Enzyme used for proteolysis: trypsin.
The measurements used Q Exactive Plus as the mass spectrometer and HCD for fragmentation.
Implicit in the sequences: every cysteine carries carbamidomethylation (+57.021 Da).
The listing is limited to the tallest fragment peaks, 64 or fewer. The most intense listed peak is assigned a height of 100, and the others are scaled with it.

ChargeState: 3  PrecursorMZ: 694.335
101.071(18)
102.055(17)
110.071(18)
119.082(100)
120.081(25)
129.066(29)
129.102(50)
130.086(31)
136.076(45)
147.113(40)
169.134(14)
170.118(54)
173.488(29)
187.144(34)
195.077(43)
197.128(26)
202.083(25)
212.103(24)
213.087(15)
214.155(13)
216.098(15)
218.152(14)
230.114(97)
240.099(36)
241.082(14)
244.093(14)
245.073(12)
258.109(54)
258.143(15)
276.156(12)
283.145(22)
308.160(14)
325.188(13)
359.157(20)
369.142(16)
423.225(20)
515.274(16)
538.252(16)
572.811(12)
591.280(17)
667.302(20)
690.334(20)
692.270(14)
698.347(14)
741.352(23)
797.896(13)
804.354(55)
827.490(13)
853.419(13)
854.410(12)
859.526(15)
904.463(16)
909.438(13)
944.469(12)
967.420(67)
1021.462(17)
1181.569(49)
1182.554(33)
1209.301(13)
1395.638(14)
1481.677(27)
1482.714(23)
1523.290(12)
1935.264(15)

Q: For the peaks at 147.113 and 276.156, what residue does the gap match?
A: That is a gap of 129.043, so it matches glutamate (E) (residue mass 129.043).

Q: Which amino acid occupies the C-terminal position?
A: K, lysine.

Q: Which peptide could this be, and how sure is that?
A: TQEQISNVK[hydroxyisobutyryl]YHEDFEK 0.90

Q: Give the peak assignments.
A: y1 = 147.113, y2 = 276.156, y3 = 423.225, y4 = 538.252, y5 = 667.302, y6 = 804.354, y7 = 967.420, y8^2 = 591.280, y11^2 = 741.352, y12^2 = 797.896, b2 = 230.114, b3 = 359.157, y1-H2O = 129.102, y1-NH3 = 130.086, y2-H2O = 258.143, y13-NH3^2 = 853.419, b2-H2O = 212.103, b2-NH3 = 213.087, int(SN) = 202.083, int(QE-H2O) = 240.099, int(QE) = 258.109, immonium Q = 101.071, immonium E = 102.055, immonium H = 110.071, immonium F = 120.081, immonium Y = 136.076